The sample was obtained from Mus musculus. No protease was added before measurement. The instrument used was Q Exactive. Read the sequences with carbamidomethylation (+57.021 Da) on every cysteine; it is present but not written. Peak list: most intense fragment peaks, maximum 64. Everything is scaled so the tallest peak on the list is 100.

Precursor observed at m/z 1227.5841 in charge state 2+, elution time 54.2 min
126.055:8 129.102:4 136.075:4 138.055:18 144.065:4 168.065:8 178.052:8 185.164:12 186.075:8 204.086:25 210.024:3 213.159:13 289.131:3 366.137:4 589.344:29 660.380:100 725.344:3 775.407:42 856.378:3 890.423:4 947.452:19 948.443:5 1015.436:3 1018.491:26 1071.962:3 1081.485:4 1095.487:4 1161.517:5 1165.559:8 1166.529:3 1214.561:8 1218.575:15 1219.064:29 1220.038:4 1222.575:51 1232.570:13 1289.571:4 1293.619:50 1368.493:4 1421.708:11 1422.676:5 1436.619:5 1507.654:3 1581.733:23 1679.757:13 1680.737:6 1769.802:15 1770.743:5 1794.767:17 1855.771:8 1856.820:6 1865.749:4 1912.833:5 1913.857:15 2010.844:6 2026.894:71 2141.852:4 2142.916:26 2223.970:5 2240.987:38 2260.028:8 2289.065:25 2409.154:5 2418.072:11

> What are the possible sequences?
#1 LVVDNGSGMCKAGFAGDDAPRAVF: firm

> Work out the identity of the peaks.
a2	185.16
b2	213.16
internal CK	289.13
y5	589.34
y6	660.38
b8-NH3	725.34
y7	775.41
b9-NH3	856.38
y8	890.42
y9	947.45
b10-H2O	1015.44
y10	1018.49
y21^2	1071.96
y11	1165.56
b12-H2O	1214.56
parent-H2O^2	1218.58
parent-NH3^2	1219.06
y12	1222.58
b12	1232.57
y13	1293.62
y14	1421.71
y15	1581.73
b17	1679.76
y17	1769.80
b18	1794.77
y18	1856.82
y19	1913.86
y21	2142.92
y22-H2O	2223.97
b23	2289.07

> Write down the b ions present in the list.
b2, b12, b17, b18 and b23.

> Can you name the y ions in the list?
y5, y6, y7, y8, y9, y10, y11, y12, y13, y14, y15, y17, y18, y19 and y21.

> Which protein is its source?
Actin, cytoplasmic 1 (Actb, P60710), residues 8 to 31.